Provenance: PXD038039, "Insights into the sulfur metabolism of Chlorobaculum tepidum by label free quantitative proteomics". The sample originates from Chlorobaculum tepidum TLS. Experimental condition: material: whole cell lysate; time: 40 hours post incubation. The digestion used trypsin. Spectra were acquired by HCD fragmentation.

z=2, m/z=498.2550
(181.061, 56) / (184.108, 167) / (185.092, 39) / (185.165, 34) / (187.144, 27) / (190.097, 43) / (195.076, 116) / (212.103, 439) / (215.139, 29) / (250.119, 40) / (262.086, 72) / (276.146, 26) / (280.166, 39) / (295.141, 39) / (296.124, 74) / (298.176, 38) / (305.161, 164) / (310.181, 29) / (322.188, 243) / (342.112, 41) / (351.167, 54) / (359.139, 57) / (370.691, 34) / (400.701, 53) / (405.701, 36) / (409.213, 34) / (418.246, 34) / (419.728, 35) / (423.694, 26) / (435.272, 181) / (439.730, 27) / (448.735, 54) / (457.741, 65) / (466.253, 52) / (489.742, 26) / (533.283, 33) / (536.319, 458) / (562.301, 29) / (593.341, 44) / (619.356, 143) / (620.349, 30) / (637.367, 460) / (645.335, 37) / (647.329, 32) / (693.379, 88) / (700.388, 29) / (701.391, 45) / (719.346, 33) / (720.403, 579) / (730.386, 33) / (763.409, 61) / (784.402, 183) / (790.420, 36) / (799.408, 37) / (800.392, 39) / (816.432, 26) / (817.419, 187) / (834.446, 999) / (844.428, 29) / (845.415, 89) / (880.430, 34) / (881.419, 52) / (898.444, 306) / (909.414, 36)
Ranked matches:
1) M[+15.9949]TGAAM[+15.9949]ILR - 0.60
Ion assignments:
619.356 y5
359.139 b4-H2O
466.253 parent-CH4SO(2+)
185.092 b2-CH4SO
730.386 y7-NH3
310.181 y5(2+)
489.742 parent-NH3(2+)